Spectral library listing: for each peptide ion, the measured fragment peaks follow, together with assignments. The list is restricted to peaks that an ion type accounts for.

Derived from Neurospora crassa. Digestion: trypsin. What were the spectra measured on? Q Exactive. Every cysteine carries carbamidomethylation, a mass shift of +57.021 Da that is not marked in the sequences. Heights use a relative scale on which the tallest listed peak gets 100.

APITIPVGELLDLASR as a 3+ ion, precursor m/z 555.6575
102.056 (16) [E immonium]
158.092 (10) [y1-NH3]
159.077 (14) [internal-AS]
169.097 (11) [b2]
169.134 (15) [internal-PV-CO]
175.120 (27) [y1]
183.150 (14) [internal-PI-CO]
187.072 (16) [internal-GE]
187.144 (9) [internal-IT-CO]
197.129 (13) [internal-PV]
201.124 (14) [internal-LD-CO]
211.145 (10) [internal-PI]
215.139 (9) [internal-IT]
229.119 (13) [internal-LD]
245.126 (9) [y2-NH3]
262.152 (13) [y2]
333.189 (32) [y3]
365.220 (25) [b4-H2O]
446.273 (70) [y4]
478.305 (32) [b5-H2O]
561.300 (100) [y5]
674.385 (58) [y6]
787.469 (19) [y7]
878.500 (17) [b9]
973.538 (17) [y9]
Confidence: near certain